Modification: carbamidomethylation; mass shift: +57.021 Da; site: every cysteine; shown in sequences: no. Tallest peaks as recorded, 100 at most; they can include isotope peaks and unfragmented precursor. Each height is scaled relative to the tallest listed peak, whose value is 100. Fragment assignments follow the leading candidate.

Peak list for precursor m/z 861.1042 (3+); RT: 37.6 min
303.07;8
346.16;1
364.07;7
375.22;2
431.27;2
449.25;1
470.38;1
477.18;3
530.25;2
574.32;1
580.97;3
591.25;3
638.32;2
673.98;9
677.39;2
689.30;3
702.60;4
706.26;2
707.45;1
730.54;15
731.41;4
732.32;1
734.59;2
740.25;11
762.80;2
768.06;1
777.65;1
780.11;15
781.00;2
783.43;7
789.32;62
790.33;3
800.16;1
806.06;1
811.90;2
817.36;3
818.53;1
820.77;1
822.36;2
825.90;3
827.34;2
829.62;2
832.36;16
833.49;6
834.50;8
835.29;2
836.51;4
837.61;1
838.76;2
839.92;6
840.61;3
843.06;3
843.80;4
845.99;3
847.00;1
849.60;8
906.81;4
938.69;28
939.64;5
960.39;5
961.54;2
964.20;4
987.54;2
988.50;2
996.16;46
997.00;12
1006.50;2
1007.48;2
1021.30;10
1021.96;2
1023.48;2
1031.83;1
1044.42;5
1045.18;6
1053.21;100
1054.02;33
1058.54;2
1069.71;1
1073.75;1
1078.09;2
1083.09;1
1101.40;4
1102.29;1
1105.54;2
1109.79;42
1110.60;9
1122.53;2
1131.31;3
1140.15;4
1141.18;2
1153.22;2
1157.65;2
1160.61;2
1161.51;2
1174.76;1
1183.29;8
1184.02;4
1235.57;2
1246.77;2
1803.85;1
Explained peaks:
y2+: 303.07
y7+: 832.36
y8+: 960.39
y10++: 580.97
y12++: 673.98
y13++: 730.54
y14++: 780.11
y15++: 836.51
y17++: 938.69
y18++: 996.16
y19++: 1053.21
y20++: 1109.79
y20+++: 740.25
y21++: 1183.29
y21+++: 789.32
b3+: 364.07
b4+: 477.18
b5+: 591.25
b6+: 706.26
b9+: 1023.48
b10+: 1122.53
b21++: 1140.15
b6-NH3+: 689.30
b10-NH3+: 1105.54
y7+ 13C: 833.49
y8+ 13C: 961.54
Peptide call: TDFLNDM(+15.99)GLVIADSIKPFAVDQR (firm)
Elemental formula: C114H181N29O37S; Measured neutral mass: 2580.291 Da

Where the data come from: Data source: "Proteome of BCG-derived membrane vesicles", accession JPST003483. organism=Mycobacterium tuberculosis variant bovis BCG. Digested with trypsin. Analysis was carried out on LTQ Orbitrap Velos Pro. Low-resolution MS/MS; allow 0.5 m/z on fragment masses.